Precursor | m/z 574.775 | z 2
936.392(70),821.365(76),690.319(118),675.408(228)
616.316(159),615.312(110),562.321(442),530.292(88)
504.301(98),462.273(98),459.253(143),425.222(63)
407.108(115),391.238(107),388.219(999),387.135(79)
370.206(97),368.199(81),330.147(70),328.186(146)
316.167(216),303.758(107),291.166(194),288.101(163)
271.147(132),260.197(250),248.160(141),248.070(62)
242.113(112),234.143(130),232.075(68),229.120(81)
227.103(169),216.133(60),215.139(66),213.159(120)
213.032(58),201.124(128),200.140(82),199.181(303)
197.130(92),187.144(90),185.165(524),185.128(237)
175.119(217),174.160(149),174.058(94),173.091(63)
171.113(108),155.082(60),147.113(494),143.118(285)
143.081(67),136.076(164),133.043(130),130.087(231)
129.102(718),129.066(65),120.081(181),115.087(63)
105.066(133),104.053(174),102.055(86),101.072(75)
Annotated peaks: 147.113 -> y1 +K | 234.143 -> y2 +S | 291.166 -> y3 +G | 388.219 -> y4 +P | 459.253 -> y5 +A | 530.292 -> y6 +A | 690.319 -> y7 +C(+57.02) | 821.365 -> y8 +M | 936.392 -> y9 +D | 213.159 -> b2 +VL | 328.186 -> b3 +D | 129.102 -> y1-18 | 130.087 -> y1-17 | 216.133 -> y2-18 | 370.206 -> y4-18 | 185.165 -> a2 | 242.113 -> int PGS | 104.053 -> imm M | 133.043 -> imm C(cam)
Peptide candidates:
  VLDMC(+57.02)AAPGSK (prob. 99%)
PTMs: carbamidomethylation on C5

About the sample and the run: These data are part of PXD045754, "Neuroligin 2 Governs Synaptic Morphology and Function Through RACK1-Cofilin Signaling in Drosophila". Organism(s): Drosophila melanogaster. The sample: extract: affinity pull-down. Digestion: trypsin. These are HCD spectra acquired on Q Exactive.